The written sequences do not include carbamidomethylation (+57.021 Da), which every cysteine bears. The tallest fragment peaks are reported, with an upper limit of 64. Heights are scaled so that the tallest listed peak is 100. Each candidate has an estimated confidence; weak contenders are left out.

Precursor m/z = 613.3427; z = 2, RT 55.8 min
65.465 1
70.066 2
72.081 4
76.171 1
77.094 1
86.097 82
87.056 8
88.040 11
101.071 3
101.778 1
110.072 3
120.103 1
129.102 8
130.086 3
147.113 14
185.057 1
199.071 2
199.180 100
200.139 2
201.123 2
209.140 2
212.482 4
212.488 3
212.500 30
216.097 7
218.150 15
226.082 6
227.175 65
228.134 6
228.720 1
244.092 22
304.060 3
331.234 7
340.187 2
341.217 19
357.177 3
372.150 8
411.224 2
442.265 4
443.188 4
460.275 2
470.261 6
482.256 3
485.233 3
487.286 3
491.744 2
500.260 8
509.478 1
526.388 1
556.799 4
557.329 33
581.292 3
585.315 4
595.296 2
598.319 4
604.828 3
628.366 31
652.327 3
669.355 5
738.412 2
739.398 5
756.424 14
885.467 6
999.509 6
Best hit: LLNEQAPELAK (99%)
Mods: none
Calculated mass: 1224.6714 Da
Precursor mass error: -0.5 ppm
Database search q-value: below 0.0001
From protein: Leukotriene A-4 hydrolase/aminopeptidase (CNAG_02076, J9VNA2)
Position in protein: 595-605
Taxon: Cryptococcus neoformans
Precursor neutral mass: 1224.671 Da
Identified fragments: 70.07 [imm(P)] | 86.10 [imm(L/I)] | 87.06 [imm(N)] | 101.07 [imm(Q)] | 129.10 [y1-H2O] | 130.09 [y1-NH3] | 147.11 [y1] | 199.18 [a2] | 200.14 [y2-H2O] | 201.12 [y2-NH3] | 216.10 [int(NE-CO)] | 218.15 [y2] | 226.08 [int(NE-H2O)] | 227.18 [b2] | 228.13 [int(LN)] | 244.09 [int(NE)] | 331.23 [y3] | 340.19 [int(PEL)] | 341.22 [b3] | 357.18 [int(LNE)] | 372.15 [int(NEQ)] | 411.22 [int(APEL)] | 442.27 [y4-H2O] | 443.19 [int(NEQA)] | 460.28 [y4] | 470.26 [b4] | 485.23 [int(LNEQ)] | 491.74 [y9-NH3^2] | 500.26 [y9^2] | 556.80 [y10^2] | 557.33 [y5] | 581.29 [b5-NH3] | 598.32 [b5] | 604.83 [p-NH3^2] | 628.37 [y6] | 652.33 [b6-NH3] | 669.36 [b6] | 738.41 [y7-H2O] | 739.40 [y7-NH3] | 756.42 [y7] | 885.47 [y8] | 999.51 [y9]

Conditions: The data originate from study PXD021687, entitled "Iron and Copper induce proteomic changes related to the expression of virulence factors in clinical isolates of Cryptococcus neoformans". organism=Cryptococcus neoformans VNI. Conditions of this sample: strain: clinical isolate 2807 (VNI); material: cytoplasmic protein extract of yeast cells; medium: minimal medium. The proteins underwent trypsin digestion. MS/MS acquired on Q Exactive HF.